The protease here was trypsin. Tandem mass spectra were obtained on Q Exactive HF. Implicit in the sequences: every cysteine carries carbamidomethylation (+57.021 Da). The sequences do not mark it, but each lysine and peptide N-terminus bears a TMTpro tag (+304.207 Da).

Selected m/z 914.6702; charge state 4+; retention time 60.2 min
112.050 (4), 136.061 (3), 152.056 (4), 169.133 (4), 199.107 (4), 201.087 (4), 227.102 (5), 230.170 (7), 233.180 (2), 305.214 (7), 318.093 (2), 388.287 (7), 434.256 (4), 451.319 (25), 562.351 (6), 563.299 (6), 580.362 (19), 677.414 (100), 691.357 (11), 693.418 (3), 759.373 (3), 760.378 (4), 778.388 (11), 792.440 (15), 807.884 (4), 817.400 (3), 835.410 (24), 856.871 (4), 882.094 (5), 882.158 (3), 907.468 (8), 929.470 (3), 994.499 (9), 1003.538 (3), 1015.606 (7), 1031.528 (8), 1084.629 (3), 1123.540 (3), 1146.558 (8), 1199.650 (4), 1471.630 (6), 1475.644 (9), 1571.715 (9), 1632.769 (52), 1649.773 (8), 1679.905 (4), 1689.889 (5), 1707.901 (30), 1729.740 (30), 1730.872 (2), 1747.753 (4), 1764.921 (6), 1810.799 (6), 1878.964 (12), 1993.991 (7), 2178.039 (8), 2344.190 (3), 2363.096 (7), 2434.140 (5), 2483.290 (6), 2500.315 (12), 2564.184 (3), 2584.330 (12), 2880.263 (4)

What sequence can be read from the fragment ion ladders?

Precursor record: m/z 914.6702 | charge 4+ | neutral mass 3654.652 Da.

The y ions, taken from the C-terminus, build up from water plus a proton (19.018):
y1 451.319: +432.301 = K(+304.21)
y2 580.362: +129.043 = E
y3 677.414: +97.052 = P
y4 792.440: +115.026 = D
y5 907.468: +115.028 = D
y6 994.499: +87.031 = S
y7 1123.540: +129.041 = E
Last y ion to MH+: 2532.12 = an unassigned stretch

With a proton (1.007) as the starting point, the b ladder from the N-terminus reads:
b1 434.256: +433.249 = E with the terminal +304.21
b2 563.299: +129.043 = E
b3 691.357: +128.058 = Q
b4 778.388: +87.031 = S
b5 835.410: +57.022 = G
b7 1031.528: +196.118 = possibly P + V
b8 1146.558: +115.030 = D
b10 1707.901: +561.343 = possibly E + K(+304.21)
b11 1764.921: +57.020 = G
b12 1878.964: +114.043 = N
b13 1993.991: +115.027 = D

Joining the ladders at b 1993.991 and y 1123.540: 539.14 = an unassigned stretch

These steps get as far as EEQSG[gap 196.118]D[gap 561.343]GND[gap 539.14]ESDDPEK, leaving the gaps open.

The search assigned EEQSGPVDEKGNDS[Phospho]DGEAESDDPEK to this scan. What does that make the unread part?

196.118 = PV (calculated 196.121)
561.343 = EK[TMTpro] (calculated 561.345)
539.14 = S[Phospho]DGEA (calculated 539.126)
Total: 3654.652 Da calculated, 3654.652 Da from the precursor.

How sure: secure
Marked peaks:
- 199.107: internal PE-CO
- 201.087: internal EA
- 227.102: internal PE
- 305.214: tag ion
- 318.093: internal SDD
- 434.256: b1
- 451.319: y1
- 562.351: y2-H2O
- 563.299: b2
- 580.362: y2
- 677.414: y3
- 691.357: b3
- 760.378: b4-H2O
- 778.388: b4
- 792.440: y4
- 817.400: b5-H2O
- 835.410: b5
- 907.468: y5
- 994.499: y6
- 1003.538: a7
- 1031.528: b7
- 1123.540: y7
- 1146.558: b8
- 1679.905: a10
- 1689.889: b10-H2O
- 1707.901: b10
- 1764.921: b11
- 1878.964: b12
- 1993.991: b13
- 2178.039: b15-H3PO4
- 2564.184: b19-H3PO4